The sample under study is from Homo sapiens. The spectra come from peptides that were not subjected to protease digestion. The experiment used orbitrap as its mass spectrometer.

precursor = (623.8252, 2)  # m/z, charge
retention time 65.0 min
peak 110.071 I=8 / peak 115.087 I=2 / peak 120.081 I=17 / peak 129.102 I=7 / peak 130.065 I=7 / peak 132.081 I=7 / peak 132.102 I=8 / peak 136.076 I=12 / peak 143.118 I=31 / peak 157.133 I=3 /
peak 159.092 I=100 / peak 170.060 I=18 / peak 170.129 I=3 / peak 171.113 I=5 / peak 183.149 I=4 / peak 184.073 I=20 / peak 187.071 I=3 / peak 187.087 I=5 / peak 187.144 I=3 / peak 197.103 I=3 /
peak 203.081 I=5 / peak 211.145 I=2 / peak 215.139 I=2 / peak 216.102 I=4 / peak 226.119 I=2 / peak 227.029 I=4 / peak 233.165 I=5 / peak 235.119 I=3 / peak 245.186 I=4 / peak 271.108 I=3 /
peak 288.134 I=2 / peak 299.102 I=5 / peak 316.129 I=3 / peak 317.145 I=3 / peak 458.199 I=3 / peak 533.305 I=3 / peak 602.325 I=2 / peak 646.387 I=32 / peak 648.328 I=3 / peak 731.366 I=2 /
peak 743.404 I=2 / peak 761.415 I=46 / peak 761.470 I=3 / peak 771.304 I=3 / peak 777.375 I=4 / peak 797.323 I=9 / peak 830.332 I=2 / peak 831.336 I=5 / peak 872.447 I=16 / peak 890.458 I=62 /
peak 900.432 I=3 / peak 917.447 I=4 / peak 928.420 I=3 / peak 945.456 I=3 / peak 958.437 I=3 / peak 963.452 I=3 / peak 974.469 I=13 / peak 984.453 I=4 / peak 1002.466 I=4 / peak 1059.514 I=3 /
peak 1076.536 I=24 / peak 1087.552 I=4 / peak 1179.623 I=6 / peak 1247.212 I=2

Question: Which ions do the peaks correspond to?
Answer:
y1 +L: 132.10
y2 +L: 245.19
y6: 646.39
y7 +D: 761.42
y8 +E: 890.46
y9 +W: 1076.54
b2 +GL: 171.11
b9: 1002.47
y7-18: 743.40
y8-18: 872.45
y9-17: 1059.51
b9-18: 984.45
a2: 143.12
a9: 974.47
internal TL-28: 187.14
internal TL: 215.14
internal WE-28: 288.13
internal WE: 316.13
internal EDGR: 458.20
Imm-W: 159.09

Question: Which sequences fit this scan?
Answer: GLWEDGRSTLL
Match confidence: secure
Not ruled out: nothing close

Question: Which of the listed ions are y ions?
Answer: y1, y2, y6, y7, y8 and y9.

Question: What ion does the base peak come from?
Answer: At m/z 159.092: Imm-W, corresponding to the immonium ion of tryptophan.